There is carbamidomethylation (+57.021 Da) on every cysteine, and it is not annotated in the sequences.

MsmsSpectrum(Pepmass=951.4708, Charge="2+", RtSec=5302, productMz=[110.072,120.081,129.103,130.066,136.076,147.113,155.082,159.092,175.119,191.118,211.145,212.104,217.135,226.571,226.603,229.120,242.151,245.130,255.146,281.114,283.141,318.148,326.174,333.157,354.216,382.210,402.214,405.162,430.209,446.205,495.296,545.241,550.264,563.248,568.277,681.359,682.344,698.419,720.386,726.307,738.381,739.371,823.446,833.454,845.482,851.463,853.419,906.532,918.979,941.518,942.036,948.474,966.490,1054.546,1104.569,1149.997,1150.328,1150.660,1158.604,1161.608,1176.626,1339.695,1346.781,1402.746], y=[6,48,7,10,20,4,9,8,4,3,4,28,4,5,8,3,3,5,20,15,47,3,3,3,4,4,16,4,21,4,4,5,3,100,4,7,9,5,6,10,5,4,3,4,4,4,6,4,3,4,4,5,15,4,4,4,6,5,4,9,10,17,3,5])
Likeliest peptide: IGGGPLGEGLDPLYPGGAFD
ID confidence: strong
Not ruled out: n/a
Elemental formula: C87H128N20O28; Calculated monoisotopic mass: 1900.9207 Da; Mass error: +3.3 ppm; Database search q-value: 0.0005; Neutral mass: 1900.927 Da; Order not shown by the fragments: I1-P5, G7-E8, P12-L13, P15-A18, F19-D20
Fragment annotation: 281.114 is y2+; 563.248 is y6+; 726.307 is y7+; 382.210 is b5+; 495.296 is b6+; 681.359 is b8+; 738.381 is b9+; 851.463 is b10+; 966.490 is b11+; 1176.626 is b13+; 1339.695 is b14+; 545.241 is y6-H2O+; 833.454 is b10-H2O+; 948.474 is b11-H2O+; 354.216 is a5+; 155.082 is internal-GP; 211.145 is internal-PL; 212.104 is internal-GGP; 229.120 is internal-LD; 283.141 is internal-PGGA; 318.148 is internal-YPG; 326.174 is internal-LDP; 333.157 is internal-GGAF; 430.209 is internal-PGGAF; 120.081 is imm. F; 136.076 is imm. Y

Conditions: Derived from Arabidopsis thaliana. Recorded for this sample: strain: Col-0; genotype: wild type; treatment: 15N metabolic labelling. Enzyme used for proteolysis: trypsin. Run on Orbitrap Exploris 240, fragmented with HCD.